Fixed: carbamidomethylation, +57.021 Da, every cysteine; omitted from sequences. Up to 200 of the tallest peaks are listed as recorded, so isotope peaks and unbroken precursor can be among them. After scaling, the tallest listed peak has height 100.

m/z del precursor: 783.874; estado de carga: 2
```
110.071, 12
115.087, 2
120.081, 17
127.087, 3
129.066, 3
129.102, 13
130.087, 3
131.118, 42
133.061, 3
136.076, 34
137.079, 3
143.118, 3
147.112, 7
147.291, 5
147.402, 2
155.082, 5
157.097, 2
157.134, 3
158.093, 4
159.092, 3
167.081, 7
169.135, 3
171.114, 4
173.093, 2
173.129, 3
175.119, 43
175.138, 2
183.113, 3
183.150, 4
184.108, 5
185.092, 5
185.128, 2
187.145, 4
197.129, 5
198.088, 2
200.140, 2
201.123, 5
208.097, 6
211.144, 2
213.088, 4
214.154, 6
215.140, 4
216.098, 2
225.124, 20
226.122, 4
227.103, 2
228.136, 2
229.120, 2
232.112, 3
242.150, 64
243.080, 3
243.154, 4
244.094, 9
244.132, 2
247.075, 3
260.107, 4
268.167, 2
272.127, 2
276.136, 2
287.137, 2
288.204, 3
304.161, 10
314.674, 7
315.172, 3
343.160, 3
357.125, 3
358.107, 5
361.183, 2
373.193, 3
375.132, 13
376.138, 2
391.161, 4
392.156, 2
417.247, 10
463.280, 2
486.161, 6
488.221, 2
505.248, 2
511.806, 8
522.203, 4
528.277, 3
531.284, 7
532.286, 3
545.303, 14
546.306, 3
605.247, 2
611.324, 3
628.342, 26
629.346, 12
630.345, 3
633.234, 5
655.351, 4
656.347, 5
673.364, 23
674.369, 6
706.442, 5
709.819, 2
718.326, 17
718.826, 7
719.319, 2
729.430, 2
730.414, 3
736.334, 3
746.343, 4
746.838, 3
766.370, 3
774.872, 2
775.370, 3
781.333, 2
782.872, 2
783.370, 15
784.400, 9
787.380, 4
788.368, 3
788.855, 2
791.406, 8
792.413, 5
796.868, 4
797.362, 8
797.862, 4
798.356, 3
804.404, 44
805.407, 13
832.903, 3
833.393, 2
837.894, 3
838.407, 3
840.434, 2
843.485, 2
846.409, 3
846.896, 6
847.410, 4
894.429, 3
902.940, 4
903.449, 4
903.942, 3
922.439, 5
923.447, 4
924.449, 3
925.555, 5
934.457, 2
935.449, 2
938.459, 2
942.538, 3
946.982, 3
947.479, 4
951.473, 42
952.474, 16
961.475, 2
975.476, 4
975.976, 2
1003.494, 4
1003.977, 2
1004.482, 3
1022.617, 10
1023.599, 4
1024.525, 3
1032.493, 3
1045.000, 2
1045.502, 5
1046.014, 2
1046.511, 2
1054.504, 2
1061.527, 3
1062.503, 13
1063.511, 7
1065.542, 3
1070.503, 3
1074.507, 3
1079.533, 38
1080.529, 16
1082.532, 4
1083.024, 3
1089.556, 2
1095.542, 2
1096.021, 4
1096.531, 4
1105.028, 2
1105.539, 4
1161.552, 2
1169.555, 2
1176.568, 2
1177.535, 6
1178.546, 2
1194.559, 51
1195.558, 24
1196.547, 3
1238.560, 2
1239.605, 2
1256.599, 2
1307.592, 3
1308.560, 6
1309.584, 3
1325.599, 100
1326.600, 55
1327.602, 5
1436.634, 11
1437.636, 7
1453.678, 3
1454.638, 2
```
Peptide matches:
  IQMDQFMQQLQ[Deamidated]R (almost certain, 99%)
Modifications: deamidation on Q11
Calculated monoisotopic mass: 1565.7330 Da
Matched intensity: 54%
Backbone bonds with an ion: 10 of 11
Protein match: Laminin subunit gamma-2 (LAMC2, Q13753)
Location: 618-629
Fragment assignments: y1 at 175.119 | y2 at 304.161 | y3 at 417.247 | y4 at 545.303 | y5 at 673.364 | y6 at 804.404 | y7 at 951.473 | y8 at 1079.533 | y9 at 1194.559 | y10 at 1325.599 | b2 at 242.150 | b3 at 373.193 | b4 at 488.221 | y1-NH3 at 158.093 | y2-NH3 at 287.137 | y4-NH3 at 528.277 | y6-NH3 at 787.380 | y8-NH3 at 1062.503 | y9-NH3 at 1177.535 | y10-H2O at 1307.592 | y11-NH3 at 1436.634 | y11-H2O 2+ at 718.326 | b2-NH3 at 225.124 | a2 at 214.154 | prec-H2O 2+ at 774.872 | DQ-CO internal at 216.098 | QM-CO internal at 232.112 | DQ internal at 244.094 | MD internal at 247.075 | QM internal at 260.107 | QF internal at 276.136 | QMD internal at 375.132 | DQF internal at 391.161 | MDQF internal at 522.203 | F immonium at 120.081 | b2 13C at 243.154 | QMD internal 13C at 376.138 | y4 13C at 546.306 | y5 13C at 674.369 | y11-H2O 2+ 13C at 718.826 | prec-H2O 2+ 13C at 775.370 | y6 13C at 805.407 | y7 13C at 952.474 | y8-NH3 13C at 1063.511 | y8 13C at 1080.529 | y9-NH3 13C at 1178.546 | y9 13C at 1195.558 | y10 13C at 1326.600 | y10 13C2 at 1327.602 | y11-NH3 13C at 1437.636

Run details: Sample origin: Homo sapiens. Sample details: material: integrin adhesion complexes from keratinocytes; time: 72 h culture; extract: DTBP-crosslinked integrin adhesion complex isolation, in-gel trypsin digestion. Digest: trypsin. Data acquired on Q Exactive HF.